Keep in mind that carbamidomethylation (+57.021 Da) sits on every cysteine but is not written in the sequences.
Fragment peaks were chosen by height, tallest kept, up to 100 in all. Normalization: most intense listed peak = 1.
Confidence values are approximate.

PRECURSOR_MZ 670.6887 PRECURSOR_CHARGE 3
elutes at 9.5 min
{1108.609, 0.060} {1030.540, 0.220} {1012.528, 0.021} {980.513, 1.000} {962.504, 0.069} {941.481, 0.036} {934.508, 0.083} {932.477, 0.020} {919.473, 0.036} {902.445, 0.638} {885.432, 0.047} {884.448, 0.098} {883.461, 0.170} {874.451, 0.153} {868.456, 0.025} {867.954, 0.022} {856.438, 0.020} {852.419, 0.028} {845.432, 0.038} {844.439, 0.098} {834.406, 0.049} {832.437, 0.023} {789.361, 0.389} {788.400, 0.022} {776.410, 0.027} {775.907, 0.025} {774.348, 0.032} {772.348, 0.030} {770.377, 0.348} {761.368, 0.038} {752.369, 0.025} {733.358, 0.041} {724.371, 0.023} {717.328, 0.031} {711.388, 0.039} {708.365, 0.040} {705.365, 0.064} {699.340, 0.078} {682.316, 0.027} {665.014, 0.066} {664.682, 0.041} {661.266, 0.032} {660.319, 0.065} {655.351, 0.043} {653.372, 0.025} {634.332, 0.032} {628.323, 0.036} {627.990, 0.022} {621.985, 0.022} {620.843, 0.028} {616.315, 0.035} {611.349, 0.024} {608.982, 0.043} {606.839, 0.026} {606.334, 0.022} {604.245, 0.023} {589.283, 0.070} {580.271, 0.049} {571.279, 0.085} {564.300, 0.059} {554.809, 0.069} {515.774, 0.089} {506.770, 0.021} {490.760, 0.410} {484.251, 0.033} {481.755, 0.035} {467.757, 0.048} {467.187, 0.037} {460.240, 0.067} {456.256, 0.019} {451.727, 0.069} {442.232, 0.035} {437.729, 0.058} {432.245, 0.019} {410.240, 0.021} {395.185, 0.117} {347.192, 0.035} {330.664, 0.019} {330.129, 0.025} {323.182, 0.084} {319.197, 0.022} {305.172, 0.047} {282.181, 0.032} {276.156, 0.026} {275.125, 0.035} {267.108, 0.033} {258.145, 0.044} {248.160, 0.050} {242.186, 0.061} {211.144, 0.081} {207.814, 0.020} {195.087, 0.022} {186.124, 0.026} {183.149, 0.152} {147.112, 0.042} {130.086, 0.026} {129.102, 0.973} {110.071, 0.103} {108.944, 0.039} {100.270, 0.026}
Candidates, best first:
* KGHHEAEIKPLAQSHAT[Formyl]K (about even)
* KGHHEAELKPLAQSHAT[Formyl]K (less likely)
These differ only by I and L, which have the same mass.
Observed mass: 2009.044 Da
Peak identities under the best match:
* 110.07 = imm H
* 129.10 = y1-H2O
* 130.09 = y1-NH3
* 147.11 = y1
* 183.15 = internal PL-CO
* 186.12 = b2
* 195.09 = internal GH
* 211.14 = internal PL
* 242.19 = internal IK
* 258.15 = y2-H2O
* 267.11 = internal HE
* 275.13 = internal HH
* 276.16 = y2
* 282.18 = internal PLA
* 305.17 = b3-H2O
* 323.18 = b3
* 330.13 = internal EAE
* 330.66 = b6^2
* 347.19 = y3
* 395.19 = b7^2
* 410.24 = internal PLAQ
* 432.25 = a4
* 442.23 = y8^2
* 451.73 = b8^2
* 460.24 = b4
* 467.19 = internal HEAE
* 481.76 = y9-H2O^2
* 484.25 = y4
* 490.76 = y9^2
* 506.77 = b9-H2O^2
* 515.77 = b9^2
* 554.81 = y10^2
* 564.30 = b10^2
* 571.28 = y5
* 589.28 = b5
* 608.98 = y16^3
* 611.35 = y11^2
* 620.84 = b11^2
* 627.99 = y17^3
* 628.32 = y17^3 13C
* 634.33 = internal PLAQSH
* 660.32 = b6
* 664.68 = p-H2O^3
* 665.01 = p-NH3^3
* 682.32 = y6-NH3
* 699.34 = y6
* 711.39 = y13^2
* 752.37 = y7-H2O
* 761.37 = a7
* 770.38 = y7
* 775.91 = y14^2
* 776.41 = y14^2 13C
* 789.36 = b7
* 832.44 = b15^2
* 844.44 = y15^2
* 867.95 = b16^2
* 868.46 = b16^2 13C
* 874.45 = a8
* 883.46 = y8
* 902.45 = b8
* 932.48 = b17^2
* 941.48 = y17^2
* 962.50 = y9-H2O
* 980.51 = y9
* 1012.53 = b9-H2O
* 1030.54 = b9
* 1108.61 = y10

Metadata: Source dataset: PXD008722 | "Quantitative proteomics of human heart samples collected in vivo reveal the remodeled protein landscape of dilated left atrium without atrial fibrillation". The sample analysed here came from Homo sapiens. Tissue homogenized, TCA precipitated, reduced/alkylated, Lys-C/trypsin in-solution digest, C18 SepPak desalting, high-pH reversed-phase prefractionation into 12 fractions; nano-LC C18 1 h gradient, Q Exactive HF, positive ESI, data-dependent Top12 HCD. The digesting enzyme was trypsin. Ion dissociation was performed by HCD.